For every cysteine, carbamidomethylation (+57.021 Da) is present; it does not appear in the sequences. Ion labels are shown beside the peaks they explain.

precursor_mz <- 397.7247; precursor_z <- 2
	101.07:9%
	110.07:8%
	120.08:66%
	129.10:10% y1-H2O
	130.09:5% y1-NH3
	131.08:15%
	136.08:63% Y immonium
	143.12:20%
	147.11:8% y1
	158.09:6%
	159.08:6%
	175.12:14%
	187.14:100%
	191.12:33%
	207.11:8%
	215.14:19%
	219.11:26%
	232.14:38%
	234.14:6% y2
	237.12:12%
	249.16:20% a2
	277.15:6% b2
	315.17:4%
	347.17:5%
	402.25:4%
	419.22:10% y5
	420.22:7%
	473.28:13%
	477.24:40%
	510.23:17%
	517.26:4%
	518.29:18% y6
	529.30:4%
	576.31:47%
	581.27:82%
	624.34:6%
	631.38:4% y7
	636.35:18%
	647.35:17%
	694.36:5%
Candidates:
* YLVGGASK, confident, 99%
Modified residues: none
Calculated monoisotopic mass: 793.4334 Da
Error: +1.8 ppm
Matched intensity: 19%
Bonds covered: 5 of 7
Observed mass: 793.435 Da
Order taken from the database: G4-A6

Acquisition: For digestion, trypsin was used. MS/MS fragmentation: HCD.